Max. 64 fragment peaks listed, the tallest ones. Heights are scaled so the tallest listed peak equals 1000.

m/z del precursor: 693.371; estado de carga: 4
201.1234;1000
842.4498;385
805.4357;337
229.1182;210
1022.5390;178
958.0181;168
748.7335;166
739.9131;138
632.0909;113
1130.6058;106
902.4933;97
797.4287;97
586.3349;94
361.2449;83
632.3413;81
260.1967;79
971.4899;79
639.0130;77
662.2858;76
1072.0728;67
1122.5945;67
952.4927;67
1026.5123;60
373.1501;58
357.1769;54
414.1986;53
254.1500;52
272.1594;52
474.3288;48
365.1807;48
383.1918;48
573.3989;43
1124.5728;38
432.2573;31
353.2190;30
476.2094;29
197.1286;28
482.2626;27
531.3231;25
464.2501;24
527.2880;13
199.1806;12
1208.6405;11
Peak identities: [(201.12, "a2"), (229.12, "b2"), (254.15, "int GLT-H2O"), (260.20, "y2"), (272.16, "int GLT"), (357.18, "b3"), (361.24, "y3"), (414.20, "b4"), (474.33, "y4"), (527.29, "b5"), (573.40, "y5"), (639.01, "y17+++"), (739.91, "y13++"), (748.73, "y20+++"), (797.43, "y14++"), (805.44, "y22+++"), (958.02, "y17++"), (1022.54, "y18++"), (1072.07, "y19++"), (1122.59, "y20++")]
Possible peptides: {"DLQGLTVEHAIDSFREGETVVLTLK": "99%"}
Molecular formula: C122H200N32O41
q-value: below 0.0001
Measured neutral mass: 2769.455 Da
Stretches of unproven order: D1-L2, H9-I11, S13-V20, L24-K25
Apparently also in the isolation window: AWDIEELVSLGR (2+, m/z 694.37): b3 373.15, y4 432.26, y5 531.32, y8 902.49, y10 1130.61

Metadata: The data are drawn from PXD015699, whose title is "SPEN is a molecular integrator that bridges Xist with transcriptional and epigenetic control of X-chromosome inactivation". The sample was sourced from Mus musculus. Sample conditions: material: nuclear extract; extract: GFP-trap immunoprecipitate. The digesting enzyme was trypsin. Instrument and fragmentation method: Q Exactive HF-X, HCD.